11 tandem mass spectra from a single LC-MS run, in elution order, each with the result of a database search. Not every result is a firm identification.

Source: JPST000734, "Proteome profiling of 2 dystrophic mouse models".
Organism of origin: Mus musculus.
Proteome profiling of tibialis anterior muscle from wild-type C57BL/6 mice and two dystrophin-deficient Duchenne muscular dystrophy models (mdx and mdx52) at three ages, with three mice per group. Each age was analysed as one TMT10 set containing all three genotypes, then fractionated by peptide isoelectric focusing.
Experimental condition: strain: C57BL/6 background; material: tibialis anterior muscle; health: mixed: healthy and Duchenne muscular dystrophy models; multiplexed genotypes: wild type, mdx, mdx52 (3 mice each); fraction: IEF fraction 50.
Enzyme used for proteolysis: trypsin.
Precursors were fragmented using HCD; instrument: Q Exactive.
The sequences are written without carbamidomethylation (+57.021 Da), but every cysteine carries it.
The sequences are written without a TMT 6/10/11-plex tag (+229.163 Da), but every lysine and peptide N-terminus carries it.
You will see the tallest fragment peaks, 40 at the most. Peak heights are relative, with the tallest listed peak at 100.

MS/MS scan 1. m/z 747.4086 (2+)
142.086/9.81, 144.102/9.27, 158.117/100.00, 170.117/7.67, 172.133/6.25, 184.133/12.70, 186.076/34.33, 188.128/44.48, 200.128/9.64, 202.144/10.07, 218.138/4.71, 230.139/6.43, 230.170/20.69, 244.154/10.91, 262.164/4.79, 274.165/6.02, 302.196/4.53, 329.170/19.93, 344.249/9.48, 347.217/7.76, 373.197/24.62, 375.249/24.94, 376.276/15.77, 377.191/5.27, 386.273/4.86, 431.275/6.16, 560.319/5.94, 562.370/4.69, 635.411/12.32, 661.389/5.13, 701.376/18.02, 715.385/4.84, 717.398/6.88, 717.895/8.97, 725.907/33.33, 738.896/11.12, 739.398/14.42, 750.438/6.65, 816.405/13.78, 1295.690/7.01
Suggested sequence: no confident match

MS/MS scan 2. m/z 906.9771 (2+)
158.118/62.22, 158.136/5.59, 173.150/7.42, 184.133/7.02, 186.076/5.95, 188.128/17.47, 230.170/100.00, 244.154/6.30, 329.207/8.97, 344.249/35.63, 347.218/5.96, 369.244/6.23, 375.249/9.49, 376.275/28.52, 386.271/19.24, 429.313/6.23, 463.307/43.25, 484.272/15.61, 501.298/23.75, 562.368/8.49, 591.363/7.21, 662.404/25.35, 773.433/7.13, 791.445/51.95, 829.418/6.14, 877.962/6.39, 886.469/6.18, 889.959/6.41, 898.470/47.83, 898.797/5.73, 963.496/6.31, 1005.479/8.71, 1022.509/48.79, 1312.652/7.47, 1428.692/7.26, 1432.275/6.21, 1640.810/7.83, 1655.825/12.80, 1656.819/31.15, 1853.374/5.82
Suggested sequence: no peptide assigned

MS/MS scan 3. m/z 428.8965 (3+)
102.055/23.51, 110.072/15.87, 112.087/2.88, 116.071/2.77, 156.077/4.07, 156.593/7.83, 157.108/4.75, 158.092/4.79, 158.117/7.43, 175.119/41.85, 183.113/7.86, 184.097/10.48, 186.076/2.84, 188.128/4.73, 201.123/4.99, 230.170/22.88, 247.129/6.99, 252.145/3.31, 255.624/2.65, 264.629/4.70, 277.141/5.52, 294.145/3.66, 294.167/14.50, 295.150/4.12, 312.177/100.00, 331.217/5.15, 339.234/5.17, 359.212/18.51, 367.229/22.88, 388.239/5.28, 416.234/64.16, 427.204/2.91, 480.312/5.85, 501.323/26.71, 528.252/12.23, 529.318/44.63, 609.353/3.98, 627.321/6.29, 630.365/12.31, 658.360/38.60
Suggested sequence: EGLEVTDHR 0.99
Mods: only the fixed ones; Chemical formula: C51[13C]4H90N15[15N]O19; Protein: Acetyl-CoA carboxylase 2 (Acacb, E9Q4Z2); Protein positions: 1521-1529
Peak identities: 175.119 = y1, 312.177 = y2, 156.593 = y2++, 427.204 = y3, 528.252 = y4, 264.629 = y4++, 627.321 = y5, 359.212 = b1, 416.234 = b2, 529.318 = b3, 658.360 = b4, 157.108 = y1-H2O, 158.092 = y1-NH3, 294.167 = y2-H2O, 295.150 = y2-NH3, 255.624 = y4-H2O++, 331.217 = a1, 388.239 = a2, 501.323 = a3, 630.365 = a4, 183.113 = int VT-H2O, 201.123 = int VT, 102.055 = imm. E, 110.072 = imm. H, 112.087 = imm. R-NH3, 230.170 = whole tag

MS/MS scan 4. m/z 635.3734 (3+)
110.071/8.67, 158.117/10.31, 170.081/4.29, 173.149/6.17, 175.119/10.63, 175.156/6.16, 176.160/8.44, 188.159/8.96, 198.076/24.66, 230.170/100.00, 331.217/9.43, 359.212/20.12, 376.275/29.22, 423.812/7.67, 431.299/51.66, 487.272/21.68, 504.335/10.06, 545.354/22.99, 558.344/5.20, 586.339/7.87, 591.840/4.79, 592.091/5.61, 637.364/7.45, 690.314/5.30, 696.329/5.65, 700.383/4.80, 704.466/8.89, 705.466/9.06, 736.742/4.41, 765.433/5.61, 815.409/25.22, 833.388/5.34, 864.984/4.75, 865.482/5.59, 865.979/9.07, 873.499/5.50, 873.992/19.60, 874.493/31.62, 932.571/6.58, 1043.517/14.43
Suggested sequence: EQVNDLDKQK 0.99
Mods: only the fixed ones; Chemical formula: C74[13C]12H145N18[15N]3O26; Protein: Melanoma inhibitory activity protein 2 (Mia2, Q91ZV0); Protein positions: 831-840
Peak identities: 376.275 = y1, 504.335 = y2, 431.299 = y3++, 545.354 = y5++, 359.212 = b1, 487.272 = b2, 586.339 = b3, 700.383 = b4, 815.409 = b5, 1043.517 = b7, 331.217 = a1, 558.344 = a3, 230.170 = whole tag

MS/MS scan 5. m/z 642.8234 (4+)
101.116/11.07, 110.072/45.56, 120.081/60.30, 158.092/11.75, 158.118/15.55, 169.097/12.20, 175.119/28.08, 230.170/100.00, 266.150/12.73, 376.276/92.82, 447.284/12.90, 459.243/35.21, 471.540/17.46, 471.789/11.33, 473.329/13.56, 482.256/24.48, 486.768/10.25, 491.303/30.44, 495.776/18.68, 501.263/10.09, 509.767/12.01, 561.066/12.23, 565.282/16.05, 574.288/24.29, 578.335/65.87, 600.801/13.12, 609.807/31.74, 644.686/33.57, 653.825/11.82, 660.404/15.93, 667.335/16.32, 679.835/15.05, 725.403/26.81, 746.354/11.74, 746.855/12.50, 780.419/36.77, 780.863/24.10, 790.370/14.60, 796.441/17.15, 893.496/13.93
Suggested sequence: HDAGGIHTEASADSPPAFSDK 0.99
Mods: only the fixed ones; Chemical formula: C105[13C]8H172N28[15N]2O38; Protein: Tyrosine-protein phosphatase non-receptor type 12 (Ptpn12, P35831); Protein positions: 721-741
Peak identities: 376.276 = y1, 491.303 = y2, 578.335 = y3, 725.403 = y4, 796.441 = y5, 893.496 = y6, 495.776 = y7++, 482.256 = b2, 667.335 = b5, 780.419 = b6, 459.243 = b7++, 509.767 = b8++, 574.288 = b9++, 609.807 = b10++, 746.354 = b13++, 486.768 = y7-H2O++, 565.282 = b9-H2O++, 600.801 = b10-H2O++, 679.835 = b12-H2O++, 780.863 = b14-H2O++, 169.097 = int PA, 266.150 = int PPA, 110.072 = imm. H, 120.081 = imm. F, 230.170 = whole tag, 746.855 = b13++ iso1

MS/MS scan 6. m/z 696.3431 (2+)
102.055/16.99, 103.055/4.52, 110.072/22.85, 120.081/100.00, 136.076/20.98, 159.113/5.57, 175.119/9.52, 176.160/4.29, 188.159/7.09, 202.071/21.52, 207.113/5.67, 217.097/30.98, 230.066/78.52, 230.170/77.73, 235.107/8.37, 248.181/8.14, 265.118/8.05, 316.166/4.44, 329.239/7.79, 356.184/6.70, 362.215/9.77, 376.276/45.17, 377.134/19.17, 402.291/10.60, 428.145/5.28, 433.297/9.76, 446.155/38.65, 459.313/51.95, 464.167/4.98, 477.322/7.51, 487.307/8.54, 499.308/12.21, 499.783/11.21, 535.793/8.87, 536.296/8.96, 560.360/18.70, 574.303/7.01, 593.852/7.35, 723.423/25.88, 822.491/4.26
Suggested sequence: none found

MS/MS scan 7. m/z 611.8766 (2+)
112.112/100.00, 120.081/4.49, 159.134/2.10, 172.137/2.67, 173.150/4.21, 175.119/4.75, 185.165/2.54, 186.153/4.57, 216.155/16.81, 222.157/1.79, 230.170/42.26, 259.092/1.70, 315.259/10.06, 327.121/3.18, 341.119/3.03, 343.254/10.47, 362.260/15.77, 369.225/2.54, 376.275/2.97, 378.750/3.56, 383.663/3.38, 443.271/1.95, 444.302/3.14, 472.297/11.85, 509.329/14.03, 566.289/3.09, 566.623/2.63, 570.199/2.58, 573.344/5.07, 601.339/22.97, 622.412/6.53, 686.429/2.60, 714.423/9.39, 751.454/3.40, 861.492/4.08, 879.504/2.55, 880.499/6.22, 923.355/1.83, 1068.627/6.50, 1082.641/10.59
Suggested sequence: no reliable match

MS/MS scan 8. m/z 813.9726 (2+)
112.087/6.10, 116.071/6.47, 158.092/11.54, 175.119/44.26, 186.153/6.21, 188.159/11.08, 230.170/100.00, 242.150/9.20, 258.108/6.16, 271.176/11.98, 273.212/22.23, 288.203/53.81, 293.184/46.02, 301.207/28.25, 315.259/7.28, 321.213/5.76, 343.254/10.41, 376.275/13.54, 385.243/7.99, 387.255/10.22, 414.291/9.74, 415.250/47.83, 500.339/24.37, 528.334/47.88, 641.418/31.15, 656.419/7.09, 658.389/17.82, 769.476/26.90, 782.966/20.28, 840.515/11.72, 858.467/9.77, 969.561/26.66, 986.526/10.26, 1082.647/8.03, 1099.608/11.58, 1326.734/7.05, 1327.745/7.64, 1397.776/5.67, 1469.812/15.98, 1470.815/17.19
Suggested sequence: SILDEAPLRDIR 0.75
Peak identities: 175.119 = y1, 288.203 = y2, 769.476 = y6, 385.243 = y6++, 840.515 = y7, 969.561 = y8, 658.389 = b4, 858.467 = b6, 158.092 = y1-NH3, 271.176 = y2-NH3, 112.087 = imm. R-NH3, 230.170 = whole tag

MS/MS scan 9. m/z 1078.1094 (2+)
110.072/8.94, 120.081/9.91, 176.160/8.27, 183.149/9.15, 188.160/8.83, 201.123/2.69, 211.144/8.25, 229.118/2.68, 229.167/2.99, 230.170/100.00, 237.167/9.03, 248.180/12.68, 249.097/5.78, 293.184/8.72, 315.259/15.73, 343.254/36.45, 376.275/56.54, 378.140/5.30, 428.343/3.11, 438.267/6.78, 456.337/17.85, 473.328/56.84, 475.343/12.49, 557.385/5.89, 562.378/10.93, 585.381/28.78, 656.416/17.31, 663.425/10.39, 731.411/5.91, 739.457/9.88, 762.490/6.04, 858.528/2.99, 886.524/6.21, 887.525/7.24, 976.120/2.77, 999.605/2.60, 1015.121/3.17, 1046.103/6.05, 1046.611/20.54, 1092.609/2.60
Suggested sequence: LLEAM(+15.99)FLSNEVTSVK 0.99
Mods: oxidation on M5; Chemical formula: C91[13C]8H165N19[15N]2O29S; Protein: Tumor necrosis factor alpha-induced protein 2 (Tnfaip2, Q61333); Protein positions: 352-366
Peak identities: 376.275 = y1, 475.343 = y2, 562.378 = y3, 663.425 = y4, 762.490 = y5, 1092.609 = y8, 343.254 = b1, 456.337 = b2, 585.381 = b3, 656.416 = b4, 739.457 = b5-CH4SO, 886.524 = b6-CH4SO, 999.605 = b7-CH4SO, 315.259 = a1, 428.343 = a2, 557.385 = a3, 1046.103 = p-CH4SO++, 201.123 = int LS, 229.118 = int EV, 120.081 = imm. F, 230.170 = whole tag

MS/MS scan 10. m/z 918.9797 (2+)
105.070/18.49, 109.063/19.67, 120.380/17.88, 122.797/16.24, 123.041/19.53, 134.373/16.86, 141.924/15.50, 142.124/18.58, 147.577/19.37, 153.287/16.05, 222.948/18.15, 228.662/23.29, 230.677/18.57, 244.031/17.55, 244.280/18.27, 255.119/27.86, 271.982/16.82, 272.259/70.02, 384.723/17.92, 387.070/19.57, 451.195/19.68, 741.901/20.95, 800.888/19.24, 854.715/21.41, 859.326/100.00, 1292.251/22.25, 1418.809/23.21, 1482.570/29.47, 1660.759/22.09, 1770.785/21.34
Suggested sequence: unassigned

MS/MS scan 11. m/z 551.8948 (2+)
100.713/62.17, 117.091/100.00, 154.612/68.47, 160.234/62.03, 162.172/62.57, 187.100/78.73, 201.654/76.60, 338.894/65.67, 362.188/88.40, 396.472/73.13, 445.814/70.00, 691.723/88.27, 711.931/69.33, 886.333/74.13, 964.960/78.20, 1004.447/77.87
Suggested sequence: unknown